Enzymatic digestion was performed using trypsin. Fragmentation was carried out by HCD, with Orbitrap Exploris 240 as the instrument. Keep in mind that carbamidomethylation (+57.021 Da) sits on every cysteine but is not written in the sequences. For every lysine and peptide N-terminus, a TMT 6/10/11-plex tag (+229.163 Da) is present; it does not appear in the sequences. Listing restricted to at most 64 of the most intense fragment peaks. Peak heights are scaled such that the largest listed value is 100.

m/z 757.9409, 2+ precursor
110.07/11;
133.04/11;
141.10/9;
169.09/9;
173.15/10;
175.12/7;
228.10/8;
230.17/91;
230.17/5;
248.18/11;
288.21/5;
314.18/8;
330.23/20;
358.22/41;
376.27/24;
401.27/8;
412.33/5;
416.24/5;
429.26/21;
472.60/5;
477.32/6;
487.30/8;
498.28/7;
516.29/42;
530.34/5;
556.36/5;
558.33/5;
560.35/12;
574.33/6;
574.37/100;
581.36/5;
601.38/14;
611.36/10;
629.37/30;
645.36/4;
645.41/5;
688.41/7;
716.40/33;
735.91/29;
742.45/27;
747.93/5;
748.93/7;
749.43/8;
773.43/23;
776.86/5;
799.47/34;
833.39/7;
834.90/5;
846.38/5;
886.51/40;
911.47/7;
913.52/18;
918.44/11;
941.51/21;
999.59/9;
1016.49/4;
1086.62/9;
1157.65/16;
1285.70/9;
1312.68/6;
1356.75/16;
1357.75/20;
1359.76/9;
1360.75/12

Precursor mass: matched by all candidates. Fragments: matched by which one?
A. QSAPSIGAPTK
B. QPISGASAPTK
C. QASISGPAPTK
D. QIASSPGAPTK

C: QASISGPAPTK.

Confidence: very high
Peak assignments: 141.10 = int(PA-CO), 169.09 = int(PA), 230.17 = intact tag, 330.23 = a1, 358.22 = b1, 376.27 = y1, 401.27 = a2, 429.26 = b2, 477.32 = y2, 498.28 = b3-H2O, 516.29 = b3, 556.36 = y3-H2O, 574.37 = y3, 601.38 = a4, 611.36 = b4-H2O, 629.37 = b4, 645.41 = y4, 688.41 = a5, 716.40 = b5, 742.45 = y5, 748.93 = p-H2O 2+, 749.43 = p-NH3 2+, 773.43 = b6, 799.47 = y6, 886.51 = y7, 913.52 = a8, 941.51 = b8, 999.59 = y8, 1086.62 = y9, 1157.65 = y10